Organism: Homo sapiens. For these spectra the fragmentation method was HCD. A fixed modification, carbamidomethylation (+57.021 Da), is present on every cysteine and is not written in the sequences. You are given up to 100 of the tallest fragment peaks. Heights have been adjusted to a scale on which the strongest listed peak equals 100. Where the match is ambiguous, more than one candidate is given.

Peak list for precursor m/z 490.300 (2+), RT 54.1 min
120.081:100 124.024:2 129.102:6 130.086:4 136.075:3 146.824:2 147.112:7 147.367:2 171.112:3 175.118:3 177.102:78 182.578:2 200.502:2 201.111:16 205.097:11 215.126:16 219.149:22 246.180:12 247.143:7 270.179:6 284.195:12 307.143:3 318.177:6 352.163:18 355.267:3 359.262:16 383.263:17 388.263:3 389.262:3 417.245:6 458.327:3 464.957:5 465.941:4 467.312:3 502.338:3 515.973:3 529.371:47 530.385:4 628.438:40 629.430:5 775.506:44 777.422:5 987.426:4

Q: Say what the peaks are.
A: {"y1 +K": 147.112, "y2 +V": 246.180, "y3 +L": 359.262, "y4 +V": 458.327, "y5 +A": 529.371, "y6 +V": 628.438, "y7 +F": 775.506, "y7^2": 388.263, "b2 +GF": 205.097, "b3 +F": 352.163, "y1-H2O": 129.102, "y1-NH3": 130.086, "a2": 177.102, "int VA": 171.112, "int FV-CO": 219.149, "int FV": 247.143, "int VAV": 270.179, "int AVL": 284.195, "int VAVL": 383.263, "immonium F": 120.081}

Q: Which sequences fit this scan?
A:
1) GFFVAVLVK (confidence 99%)

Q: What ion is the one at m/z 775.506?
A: m/z 775.506 represents y7, namely the last 7 residues (FVAVLVK), charge 1+.

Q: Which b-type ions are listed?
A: b2 and b3.

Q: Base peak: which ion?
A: The ion at m/z 120.081 is immonium F, corresponding to the immonium ion of phenylalanine.